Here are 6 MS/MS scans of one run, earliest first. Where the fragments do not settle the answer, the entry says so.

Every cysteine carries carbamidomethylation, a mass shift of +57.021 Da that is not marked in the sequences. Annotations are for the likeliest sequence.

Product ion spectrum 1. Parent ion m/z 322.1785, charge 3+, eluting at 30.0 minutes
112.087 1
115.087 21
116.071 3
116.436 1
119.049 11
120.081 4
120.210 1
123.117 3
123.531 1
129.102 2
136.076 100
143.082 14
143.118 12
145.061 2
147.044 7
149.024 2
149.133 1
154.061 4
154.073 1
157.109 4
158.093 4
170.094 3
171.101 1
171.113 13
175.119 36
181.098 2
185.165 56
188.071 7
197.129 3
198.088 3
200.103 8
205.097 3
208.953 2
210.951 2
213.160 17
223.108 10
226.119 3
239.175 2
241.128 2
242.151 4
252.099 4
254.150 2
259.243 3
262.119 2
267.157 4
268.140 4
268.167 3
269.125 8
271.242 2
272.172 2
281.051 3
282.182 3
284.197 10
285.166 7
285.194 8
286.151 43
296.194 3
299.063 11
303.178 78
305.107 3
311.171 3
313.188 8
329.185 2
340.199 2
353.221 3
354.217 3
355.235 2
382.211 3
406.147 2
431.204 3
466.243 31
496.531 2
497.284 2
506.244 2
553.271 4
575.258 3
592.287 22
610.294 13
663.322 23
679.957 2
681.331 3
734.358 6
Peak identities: 175.119 -> y1, 303.178 -> y2, 466.243 -> y3, 553.271 -> y4, 610.294 -> y5, 681.331 -> y6, 213.160 -> b2, 284.197 -> b3, 355.235 -> b4, 157.109 -> y1-18, 158.093 -> y1-17, 285.166 -> y2-18, 286.151 -> y2-17, 592.287 -> y5-18, 663.322 -> y6-18, 734.358 -> y7-18, 185.165 -> a2, 115.087 -> AA-28 internal, 143.082 -> AA internal, 143.118 -> VA-28 internal, 145.061 -> GS internal, 171.113 -> VA internal, 200.103 -> AAG internal, 242.151 -> VAA internal, 112.087 -> imm(R-17), 136.076 -> imm(Y)
Best candidate: LVAAGSYQR
How sure: secure
Other possibilities: none

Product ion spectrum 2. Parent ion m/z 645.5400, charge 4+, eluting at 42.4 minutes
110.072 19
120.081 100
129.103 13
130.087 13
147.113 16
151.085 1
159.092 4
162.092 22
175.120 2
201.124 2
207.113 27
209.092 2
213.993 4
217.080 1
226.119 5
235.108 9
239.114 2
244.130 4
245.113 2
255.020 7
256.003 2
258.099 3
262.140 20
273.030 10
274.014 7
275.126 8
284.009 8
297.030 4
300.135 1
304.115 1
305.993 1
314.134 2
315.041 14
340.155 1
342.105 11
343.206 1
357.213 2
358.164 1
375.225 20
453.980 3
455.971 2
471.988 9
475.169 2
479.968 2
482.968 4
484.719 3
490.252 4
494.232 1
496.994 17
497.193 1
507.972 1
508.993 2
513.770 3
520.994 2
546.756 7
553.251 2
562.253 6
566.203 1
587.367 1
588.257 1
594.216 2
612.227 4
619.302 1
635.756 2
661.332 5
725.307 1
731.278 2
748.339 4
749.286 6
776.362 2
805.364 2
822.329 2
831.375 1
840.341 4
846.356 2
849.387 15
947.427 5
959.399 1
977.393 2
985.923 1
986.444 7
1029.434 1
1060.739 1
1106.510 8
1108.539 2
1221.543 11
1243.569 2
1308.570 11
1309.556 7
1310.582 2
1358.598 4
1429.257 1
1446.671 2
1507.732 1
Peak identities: 147.113 -> y1, 262.140 -> y2, 375.225 -> y3, 490.252 -> y4, 748.339 -> y6, 849.387 -> y7, 986.444 -> y8, 562.253 -> y9^2+, 235.108 -> b2, 129.103 -> y1-18, 130.087 -> y1-17, 244.130 -> y2-18, 245.113 -> y2-17, 357.213 -> y3-18, 831.375 -> y7-18, 484.719 -> y8-18^2+, 553.251 -> y9-18^2+, 805.364 -> y13-18^2+, 207.113 -> a2, 239.114 -> HT internal, 275.126 -> HH internal, 304.115 -> SDT internal, 358.164 -> EDI internal, 475.169 -> TEED internal, 110.072 -> imm(H), 120.081 -> imm(F)
Best candidate: FSDTTQDREIFDHHTEEDIDK selected as M+1
How sure: probable
Other possibilities: none

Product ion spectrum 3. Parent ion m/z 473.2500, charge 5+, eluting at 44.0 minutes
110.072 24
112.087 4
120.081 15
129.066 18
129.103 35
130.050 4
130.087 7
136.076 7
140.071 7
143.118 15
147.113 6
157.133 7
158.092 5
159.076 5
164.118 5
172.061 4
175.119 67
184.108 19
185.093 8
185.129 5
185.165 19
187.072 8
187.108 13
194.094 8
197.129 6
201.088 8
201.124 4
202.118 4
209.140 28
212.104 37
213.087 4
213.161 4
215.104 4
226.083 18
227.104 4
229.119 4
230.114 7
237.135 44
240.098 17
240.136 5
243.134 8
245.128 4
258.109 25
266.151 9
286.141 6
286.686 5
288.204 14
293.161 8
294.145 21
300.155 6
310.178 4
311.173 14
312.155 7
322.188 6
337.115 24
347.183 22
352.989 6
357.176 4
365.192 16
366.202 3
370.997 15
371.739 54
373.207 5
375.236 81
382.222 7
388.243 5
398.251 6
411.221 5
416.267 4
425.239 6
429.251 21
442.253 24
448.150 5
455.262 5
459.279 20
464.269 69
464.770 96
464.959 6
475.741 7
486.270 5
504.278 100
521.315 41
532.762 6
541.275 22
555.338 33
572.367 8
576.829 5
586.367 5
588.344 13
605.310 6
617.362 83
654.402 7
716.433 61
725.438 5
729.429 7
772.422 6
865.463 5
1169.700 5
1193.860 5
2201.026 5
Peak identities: 175.119 -> y1, 388.243 -> y3, 130.087 -> y3^3+, 459.279 -> y4, 572.367 -> y5, 286.686 -> y5^2+, 371.739 -> y7^2+, 429.251 -> y8^2+, 464.770 -> y9^2+, 310.178 -> y9^3+, 521.315 -> y10^2+, 237.135 -> b2, 365.192 -> b3, 311.173 -> b5^2+, 411.221 -> b7^2+, 475.741 -> b8^2+, 532.762 -> b9^2+, 158.092 -> y1-17, 442.253 -> y4-17, 555.338 -> y5-17, 654.402 -> y6-17, 725.438 -> y7-17, 576.829 -> y11-18^2+, 347.183 -> b3-18, 209.140 -> a2, 258.109 -> ADA internal, 286.141 -> DAV internal, 300.155 -> LAD internal, 357.176 -> ADAV internal, 398.251 -> LAGR internal, 110.072 -> imm(H), 112.087 -> imm(R-17)
Best candidate: HVQKQEAENQQ(deam)LADAVLAGRR
How sure: uncertain
Other possibilities: HVQKQEAENQ(deam)QLADAVLAGRR (uncertain); HVQKQEAEN(deam)QQLADAVLAGRR (outside chance)

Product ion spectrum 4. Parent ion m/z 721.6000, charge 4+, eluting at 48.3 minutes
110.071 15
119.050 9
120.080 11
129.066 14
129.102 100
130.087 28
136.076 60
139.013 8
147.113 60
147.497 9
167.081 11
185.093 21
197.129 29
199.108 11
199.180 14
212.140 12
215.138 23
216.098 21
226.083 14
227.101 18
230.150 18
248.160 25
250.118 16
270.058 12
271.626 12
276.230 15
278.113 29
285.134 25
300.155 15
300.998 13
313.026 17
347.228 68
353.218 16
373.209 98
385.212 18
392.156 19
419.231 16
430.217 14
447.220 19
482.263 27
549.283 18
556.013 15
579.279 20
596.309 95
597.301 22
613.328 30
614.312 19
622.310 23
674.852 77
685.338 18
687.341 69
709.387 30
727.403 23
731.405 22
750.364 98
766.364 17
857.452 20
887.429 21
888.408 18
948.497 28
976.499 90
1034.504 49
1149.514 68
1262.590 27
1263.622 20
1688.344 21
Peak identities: 147.113 -> y1, 248.160 -> y2, 347.228 -> y3, 549.283 -> y5, 750.364 -> y7, 887.429 -> y8, 1034.504 -> y9, 1149.514 -> y10, 1262.590 -> y11, 614.312 -> b5, 727.403 -> b6, 129.102 -> y1-18, 130.087 -> y1-17, 230.150 -> y2-18, 353.218 -> b3-18, 482.263 -> b4-18, 596.309 -> b5-18, 709.387 -> b6-18, 419.231 -> b7-18^2+, 766.364 -> b13-18^2+, 215.138 -> a2, 216.098 -> TN internal, 250.118 -> NY-28 internal, 278.113 -> NY internal, 285.134 -> FH internal, 300.155 -> ALD internal, 392.156 -> NYN internal, 447.220 -> ALDF internal, 110.071 -> imm(H), 120.080 -> imm(F), 136.076 -> imm(Y)
Best candidate: ELKENIQTTNYNTALDFHSNSDVTK selected as M+1
How sure: favoured
Other possibilities: ELKENIQTTN(deam)YNTALDFHSNSDVTK (outside chance); ELKENIQTTNYN(deam)TALDFHSNSDVTK (outside chance); ELKENIQ(deam)TTNYNTALDFHSNSDVTK (outside chance)

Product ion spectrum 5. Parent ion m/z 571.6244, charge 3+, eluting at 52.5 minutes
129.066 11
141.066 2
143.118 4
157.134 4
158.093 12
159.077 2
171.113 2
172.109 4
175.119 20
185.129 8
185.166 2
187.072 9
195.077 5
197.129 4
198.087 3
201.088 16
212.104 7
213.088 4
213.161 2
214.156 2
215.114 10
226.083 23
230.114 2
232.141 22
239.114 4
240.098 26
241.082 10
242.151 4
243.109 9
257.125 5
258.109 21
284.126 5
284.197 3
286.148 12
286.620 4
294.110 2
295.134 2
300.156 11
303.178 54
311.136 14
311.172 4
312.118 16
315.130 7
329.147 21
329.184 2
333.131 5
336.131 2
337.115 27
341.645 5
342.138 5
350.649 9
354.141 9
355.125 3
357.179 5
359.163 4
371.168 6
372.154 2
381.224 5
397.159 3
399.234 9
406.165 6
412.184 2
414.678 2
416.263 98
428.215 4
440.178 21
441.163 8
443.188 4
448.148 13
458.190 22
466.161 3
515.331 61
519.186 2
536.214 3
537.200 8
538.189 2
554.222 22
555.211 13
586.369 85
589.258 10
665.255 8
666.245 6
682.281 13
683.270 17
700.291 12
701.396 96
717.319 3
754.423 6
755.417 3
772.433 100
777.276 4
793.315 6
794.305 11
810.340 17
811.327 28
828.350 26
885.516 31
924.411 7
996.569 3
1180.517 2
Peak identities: 175.119 -> y1, 232.141 -> y2, 303.178 -> y3, 416.263 -> y4, 515.331 -> y5, 586.369 -> y6, 701.396 -> y7, 772.433 -> y8, 885.516 -> y9, 258.109 -> b2, 329.147 -> b3, 458.190 -> b4, 700.291 -> b6, 828.350 -> b7, 158.093 -> y1-17, 215.114 -> y2-17, 286.148 -> y3-17, 399.234 -> y4-17, 754.423 -> y8-18, 240.098 -> b2-18, 241.082 -> b2-17, 311.136 -> b3-18, 312.118 -> b3-17, 440.178 -> b4-18, 441.163 -> b4-17, 554.222 -> b5-18, 555.211 -> b5-17, 682.281 -> b6-18, 683.270 -> b6-17, 810.340 -> b7-18, 811.327 -> b7-17, 924.411 -> b8-17, 1180.517 -> b11-18, 230.114 -> a2, 129.066 -> AG internal, 143.118 -> AV-28 internal, 157.134 -> LA-28 internal, 159.077 -> AD-28 internal, 171.113 -> AV internal, 185.129 -> LA internal, 185.166 -> VL-28 internal, 187.072 -> AD internal, 201.088 -> EA internal, 213.161 -> VL internal, 214.156 -> QL-28 internal, 242.151 -> QL internal, 243.109 -> NQ internal, 257.125 -> QQ internal, 284.197 -> AVL internal, 300.156 -> LAD internal, 315.130 -> AEN internal, 354.141 -> ENQ-18 internal, 357.179 -> ADAV internal, 371.168 -> NQQ internal, 372.154 -> ENQ internal, 428.215 -> QLAD internal, 443.188 -> AENQ internal
Best candidate: QEAENQQLADAVLAGR
How sure: secure
Other possibilities: none

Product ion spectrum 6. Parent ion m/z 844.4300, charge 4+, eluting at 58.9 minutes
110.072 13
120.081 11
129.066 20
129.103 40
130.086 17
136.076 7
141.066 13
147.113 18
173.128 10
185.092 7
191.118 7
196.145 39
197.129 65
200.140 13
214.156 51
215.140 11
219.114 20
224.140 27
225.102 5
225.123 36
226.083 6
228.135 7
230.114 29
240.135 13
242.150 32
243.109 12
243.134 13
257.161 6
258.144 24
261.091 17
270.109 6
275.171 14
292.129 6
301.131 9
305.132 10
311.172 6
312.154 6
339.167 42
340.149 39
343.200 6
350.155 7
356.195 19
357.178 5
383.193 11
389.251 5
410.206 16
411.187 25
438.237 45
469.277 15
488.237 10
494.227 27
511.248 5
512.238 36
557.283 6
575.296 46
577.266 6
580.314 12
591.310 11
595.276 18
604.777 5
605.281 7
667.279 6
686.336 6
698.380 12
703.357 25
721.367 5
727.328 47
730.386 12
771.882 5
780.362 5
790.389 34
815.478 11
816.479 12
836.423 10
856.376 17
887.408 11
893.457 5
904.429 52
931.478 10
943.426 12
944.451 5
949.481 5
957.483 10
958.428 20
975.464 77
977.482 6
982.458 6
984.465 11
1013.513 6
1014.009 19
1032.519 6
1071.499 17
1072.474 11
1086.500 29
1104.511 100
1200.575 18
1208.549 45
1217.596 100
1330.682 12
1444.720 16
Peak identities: 147.113 -> y1, 275.171 -> y2, 438.237 -> y3, 575.296 -> y4, 703.357 -> y5, 790.389 -> y6, 904.429 -> y7, 975.464 -> y8, 488.237 -> y8^2+, 1104.511 -> y9, 1217.596 -> y10, 1330.682 -> y11, 1444.720 -> y12, 242.150 -> b2, 357.178 -> b3, 129.103 -> y1-18, 130.086 -> y1-17, 257.161 -> y2-18, 258.144 -> y2-17, 686.336 -> y5-17, 887.408 -> y7-17, 1086.500 -> y9-18, 1200.575 -> y10-17, 949.481 -> y16-17^2+, 224.140 -> b2-18, 225.123 -> b2-17, 339.167 -> b3-18, 340.149 -> b3-17, 410.206 -> b4-18, 411.187 -> b4-17, 511.248 -> b5-18, 512.238 -> b5-17, 727.328 -> b7-18, 856.376 -> b8-18, 984.465 -> b9-18, 557.283 -> b10-17^2+, 721.367 -> b13-18^2+, 771.882 -> b14-18^2+, 1013.513 -> b18-18^2+, 1014.009 -> b18-17^2+, 214.156 -> a2, 200.140 -> NI-28 internal, 215.140 -> IE-28 internal, 228.135 -> NI internal, 230.114 -> TQ internal, 243.109 -> QN internal, 243.134 -> IE internal, 292.129 -> YQ internal, 301.131 -> HY internal, 343.200 -> TQL internal, 356.195 -> LQN internal, 469.277 -> LQNI internal, 110.072 -> imm(H), 136.076 -> imm(Y)
Best candidate: QLDATTDEKKETVTQLQNIIEANSQHYQK selected as M+1
How sure: probable
Other possibilities: none

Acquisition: The sample is from Homo sapiens. Proteins were cut into peptides with trypsin. Fragmentation technique: HCD.